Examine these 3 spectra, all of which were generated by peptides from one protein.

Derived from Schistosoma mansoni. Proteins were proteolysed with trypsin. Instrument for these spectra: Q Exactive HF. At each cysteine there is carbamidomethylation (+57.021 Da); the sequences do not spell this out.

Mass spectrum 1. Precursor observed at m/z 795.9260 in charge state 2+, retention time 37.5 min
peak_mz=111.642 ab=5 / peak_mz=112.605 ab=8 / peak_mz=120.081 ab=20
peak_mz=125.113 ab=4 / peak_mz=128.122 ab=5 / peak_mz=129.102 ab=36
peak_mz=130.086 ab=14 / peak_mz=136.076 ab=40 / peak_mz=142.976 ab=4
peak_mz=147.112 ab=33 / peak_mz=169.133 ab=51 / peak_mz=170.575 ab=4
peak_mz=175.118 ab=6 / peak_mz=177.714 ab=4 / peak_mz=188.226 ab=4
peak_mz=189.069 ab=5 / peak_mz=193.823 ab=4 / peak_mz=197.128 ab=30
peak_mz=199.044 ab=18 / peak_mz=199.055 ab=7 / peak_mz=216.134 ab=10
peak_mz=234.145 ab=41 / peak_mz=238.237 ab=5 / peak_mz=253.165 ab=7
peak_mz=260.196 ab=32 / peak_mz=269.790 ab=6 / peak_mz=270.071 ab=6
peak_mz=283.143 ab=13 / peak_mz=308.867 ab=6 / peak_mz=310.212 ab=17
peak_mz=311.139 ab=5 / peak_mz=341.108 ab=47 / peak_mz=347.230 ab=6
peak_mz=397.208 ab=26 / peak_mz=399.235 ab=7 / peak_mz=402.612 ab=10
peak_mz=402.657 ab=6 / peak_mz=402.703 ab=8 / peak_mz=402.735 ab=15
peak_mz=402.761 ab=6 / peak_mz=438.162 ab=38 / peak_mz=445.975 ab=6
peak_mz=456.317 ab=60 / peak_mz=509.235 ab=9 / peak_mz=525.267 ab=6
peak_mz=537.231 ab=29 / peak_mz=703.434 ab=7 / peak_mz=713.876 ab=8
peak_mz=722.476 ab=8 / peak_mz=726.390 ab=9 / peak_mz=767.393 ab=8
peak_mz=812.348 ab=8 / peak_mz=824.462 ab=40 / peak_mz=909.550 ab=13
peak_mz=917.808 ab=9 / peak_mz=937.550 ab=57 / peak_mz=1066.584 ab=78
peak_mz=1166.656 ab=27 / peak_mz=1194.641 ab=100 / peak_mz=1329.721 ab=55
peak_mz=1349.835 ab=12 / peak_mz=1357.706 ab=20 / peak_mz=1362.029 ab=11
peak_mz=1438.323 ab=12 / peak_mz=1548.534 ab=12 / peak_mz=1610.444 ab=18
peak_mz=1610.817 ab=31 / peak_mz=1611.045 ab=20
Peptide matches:
- IREQPTVLEQYSK: near certain
Assigned peaks:
* 129.102 = y1-H2O
* 130.086 = y1-NH3
* 136.076 = immonium Y
* 147.112 = y1
* 216.134 = y2-H2O
* 234.145 = y2
* 253.165 = b2-NH3
* 397.208 = y3
* 399.235 = b3
* 525.267 = y4
* 713.876 = b12-H2O++
* 767.393 = y6
* 824.462 = b7
* 909.550 = a8
* 937.550 = b8
* 1066.584 = b9
* 1166.656 = a10
* 1194.641 = b10
* 1329.721 = a11
* 1357.706 = b11

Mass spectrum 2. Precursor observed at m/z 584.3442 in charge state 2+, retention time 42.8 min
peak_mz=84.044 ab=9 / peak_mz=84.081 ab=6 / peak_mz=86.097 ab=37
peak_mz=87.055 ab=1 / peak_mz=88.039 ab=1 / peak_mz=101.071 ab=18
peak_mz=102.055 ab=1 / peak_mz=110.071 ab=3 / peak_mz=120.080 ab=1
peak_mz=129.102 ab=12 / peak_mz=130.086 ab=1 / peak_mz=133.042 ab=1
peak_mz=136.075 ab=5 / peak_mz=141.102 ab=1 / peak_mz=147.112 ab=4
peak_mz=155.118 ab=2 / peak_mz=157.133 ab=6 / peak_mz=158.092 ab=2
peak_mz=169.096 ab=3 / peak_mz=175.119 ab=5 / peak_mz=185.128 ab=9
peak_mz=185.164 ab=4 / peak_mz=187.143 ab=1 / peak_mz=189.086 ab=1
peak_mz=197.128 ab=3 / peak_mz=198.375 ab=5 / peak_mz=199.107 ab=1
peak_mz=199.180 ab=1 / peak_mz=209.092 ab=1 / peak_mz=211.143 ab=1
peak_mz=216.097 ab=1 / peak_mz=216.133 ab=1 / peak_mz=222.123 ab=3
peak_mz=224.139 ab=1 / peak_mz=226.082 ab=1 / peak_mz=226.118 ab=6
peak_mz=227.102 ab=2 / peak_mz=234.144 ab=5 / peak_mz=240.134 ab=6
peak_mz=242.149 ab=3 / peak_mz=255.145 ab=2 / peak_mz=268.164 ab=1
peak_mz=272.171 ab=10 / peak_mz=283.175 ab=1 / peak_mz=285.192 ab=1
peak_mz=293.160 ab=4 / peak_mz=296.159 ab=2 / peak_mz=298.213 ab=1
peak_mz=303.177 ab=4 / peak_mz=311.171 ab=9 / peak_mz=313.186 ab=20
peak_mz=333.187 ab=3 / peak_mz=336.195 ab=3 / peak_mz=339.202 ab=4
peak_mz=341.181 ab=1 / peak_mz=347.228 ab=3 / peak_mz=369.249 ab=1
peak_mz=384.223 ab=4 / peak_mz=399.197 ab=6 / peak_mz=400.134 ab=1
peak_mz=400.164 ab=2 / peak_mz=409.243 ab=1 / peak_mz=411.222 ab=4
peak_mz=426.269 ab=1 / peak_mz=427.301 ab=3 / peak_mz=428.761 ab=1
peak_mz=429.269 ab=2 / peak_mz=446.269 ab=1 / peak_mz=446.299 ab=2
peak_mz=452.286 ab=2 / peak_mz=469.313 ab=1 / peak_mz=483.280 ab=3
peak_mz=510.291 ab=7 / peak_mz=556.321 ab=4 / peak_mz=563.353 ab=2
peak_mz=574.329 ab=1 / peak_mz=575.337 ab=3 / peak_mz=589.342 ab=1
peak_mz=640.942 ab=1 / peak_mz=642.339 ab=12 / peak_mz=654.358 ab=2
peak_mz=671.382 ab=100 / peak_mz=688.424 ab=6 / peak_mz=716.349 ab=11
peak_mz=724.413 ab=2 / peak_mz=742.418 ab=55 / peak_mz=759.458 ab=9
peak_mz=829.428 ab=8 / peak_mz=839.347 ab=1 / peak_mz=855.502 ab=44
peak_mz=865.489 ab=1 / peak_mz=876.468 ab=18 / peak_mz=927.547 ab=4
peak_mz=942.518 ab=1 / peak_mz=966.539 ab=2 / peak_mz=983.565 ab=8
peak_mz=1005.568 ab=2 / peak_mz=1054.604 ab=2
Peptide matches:
- LAQLAPQITGR: near certain
Assigned peaks:
* 84.044 = immonium Q-NH3
* 86.097 = immonium L/I
* 101.071 = immonium Q
* 141.102 = int AP-CO
* 157.133 = a2
* 158.092 = y1-NH3
* 169.096 = int AP
* 175.119 = y1
* 185.128 = b2
* 226.118 = int PQ
* 242.149 = int QL
* 285.192 = a3
* 296.159 = b3-NH3
* 313.186 = b3
* 333.187 = y3
* 336.195 = y6++
* 339.202 = int PQI
* 384.223 = int AQLA
* 409.243 = b4-NH3
* 426.269 = b4
* 446.269 = y4
* 483.280 = y9-H2O++
* 556.321 = y5-H2O
* 574.329 = y5
* 575.337 = precursor-H2O++
* 654.358 = y6-NH3
* 671.382 = y6
* 724.413 = y7-H2O
* 742.418 = y7
* 855.502 = y8
* 966.539 = y9-NH3
* 983.565 = y9
* 1054.604 = y10

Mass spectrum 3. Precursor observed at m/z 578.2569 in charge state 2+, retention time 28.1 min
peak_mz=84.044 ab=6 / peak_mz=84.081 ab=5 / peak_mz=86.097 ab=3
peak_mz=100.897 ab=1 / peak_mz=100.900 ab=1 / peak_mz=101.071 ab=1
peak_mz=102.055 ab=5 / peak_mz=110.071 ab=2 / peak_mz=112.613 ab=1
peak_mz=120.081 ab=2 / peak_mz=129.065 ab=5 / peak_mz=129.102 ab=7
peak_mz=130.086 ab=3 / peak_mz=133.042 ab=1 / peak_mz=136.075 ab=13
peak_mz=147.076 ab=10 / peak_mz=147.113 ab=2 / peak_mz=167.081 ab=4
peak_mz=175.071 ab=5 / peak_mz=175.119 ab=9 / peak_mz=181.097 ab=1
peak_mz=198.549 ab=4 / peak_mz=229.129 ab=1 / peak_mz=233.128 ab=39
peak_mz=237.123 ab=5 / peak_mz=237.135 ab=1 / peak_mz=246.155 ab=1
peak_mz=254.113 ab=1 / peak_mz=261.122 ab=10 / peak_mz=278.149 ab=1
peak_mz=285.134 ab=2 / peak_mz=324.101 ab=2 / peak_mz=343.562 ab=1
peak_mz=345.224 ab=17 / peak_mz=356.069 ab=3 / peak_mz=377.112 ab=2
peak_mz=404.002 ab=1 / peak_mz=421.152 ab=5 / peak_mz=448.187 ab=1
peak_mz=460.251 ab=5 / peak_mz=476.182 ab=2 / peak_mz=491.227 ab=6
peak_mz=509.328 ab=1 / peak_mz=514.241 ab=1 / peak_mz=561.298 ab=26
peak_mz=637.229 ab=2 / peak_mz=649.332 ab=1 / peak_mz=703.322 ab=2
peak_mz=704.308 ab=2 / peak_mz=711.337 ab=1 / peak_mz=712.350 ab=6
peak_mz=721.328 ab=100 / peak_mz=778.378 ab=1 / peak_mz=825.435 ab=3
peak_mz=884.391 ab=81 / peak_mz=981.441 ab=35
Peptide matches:
- SSPYCTDVAR: near certain
Assigned peaks:
* 133.042 = immonium C(cam)
* 136.075 = immonium Y
* 147.076 = a2
* 175.071 = b2
* 175.119 = y1
* 229.129 = y2-NH3
* 233.128 = int PY-CO
* 246.155 = y2
* 254.113 = b3-H2O
* 261.122 = int PY
* 324.101 = int YC
* 345.224 = y3
* 377.112 = int CTD
* 421.152 = int PYC
* 460.251 = y4
* 476.182 = int CTDV
* 491.227 = y8++
* 561.298 = y5
* 637.229 = int PYCTD
* 703.322 = y6-H2O
* 704.308 = y6-NH3
* 721.328 = y6
* 884.391 = y7
* 981.441 = y8

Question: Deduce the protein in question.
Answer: 2-oxoglutarate dehydrogenase complex component E1 (A0A3Q0KF78).

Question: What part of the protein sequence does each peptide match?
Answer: LAQLAPQITGR (93-103), SSPYCTDVAR (440-449), IREQPTVLEQYSK (513-525).

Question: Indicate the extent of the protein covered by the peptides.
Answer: They cover 3% of the protein, 34 of its 1001 residues.